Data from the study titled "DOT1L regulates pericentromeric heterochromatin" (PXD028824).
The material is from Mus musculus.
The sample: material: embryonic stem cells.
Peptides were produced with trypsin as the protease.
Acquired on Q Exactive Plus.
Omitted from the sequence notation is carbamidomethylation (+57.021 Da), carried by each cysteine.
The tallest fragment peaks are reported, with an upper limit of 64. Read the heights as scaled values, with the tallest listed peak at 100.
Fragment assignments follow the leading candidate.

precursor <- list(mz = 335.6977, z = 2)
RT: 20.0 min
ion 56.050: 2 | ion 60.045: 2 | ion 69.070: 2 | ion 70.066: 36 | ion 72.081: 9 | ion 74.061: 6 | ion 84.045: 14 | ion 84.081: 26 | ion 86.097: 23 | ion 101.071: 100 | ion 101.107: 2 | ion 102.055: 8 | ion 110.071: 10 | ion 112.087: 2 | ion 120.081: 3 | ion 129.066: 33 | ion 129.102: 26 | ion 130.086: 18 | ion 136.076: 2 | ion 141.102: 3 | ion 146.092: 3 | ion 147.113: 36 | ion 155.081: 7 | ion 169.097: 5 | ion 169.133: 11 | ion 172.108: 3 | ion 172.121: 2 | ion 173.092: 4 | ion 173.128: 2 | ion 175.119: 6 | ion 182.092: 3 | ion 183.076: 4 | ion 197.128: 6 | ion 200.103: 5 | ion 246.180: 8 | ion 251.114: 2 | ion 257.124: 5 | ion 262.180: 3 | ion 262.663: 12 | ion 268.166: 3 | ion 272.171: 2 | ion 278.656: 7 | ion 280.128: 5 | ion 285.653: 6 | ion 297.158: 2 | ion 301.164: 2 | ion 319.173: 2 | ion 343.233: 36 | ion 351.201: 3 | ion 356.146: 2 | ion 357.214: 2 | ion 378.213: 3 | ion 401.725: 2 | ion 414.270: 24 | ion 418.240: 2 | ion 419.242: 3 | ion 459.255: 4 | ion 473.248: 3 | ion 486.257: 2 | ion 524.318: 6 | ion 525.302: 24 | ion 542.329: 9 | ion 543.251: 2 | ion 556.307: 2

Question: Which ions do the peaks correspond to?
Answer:
  70.066 P immonium
  72.081 V immonium
  84.045 Q-NH3 immonium
  84.081 K-NH3 immonium
  101.071 a2
  101.107 K immonium
  129.066 b2
  129.102 y1-H2O
  130.086 y1-NH3
  141.102 internal AP-CO
  147.113 y1
  169.097 internal AP
  169.133 internal PV-CO
  172.108 internal AQ-CO
  197.128 internal PV
  200.103 internal AQ
  246.180 y2
  257.124 b3
  268.166 internal APV
  297.158 internal QAP
  343.233 y3
  414.270 y4
  525.302 y5-NH3
  542.329 y5

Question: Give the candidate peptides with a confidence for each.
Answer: GAQAPVK
Match confidence: high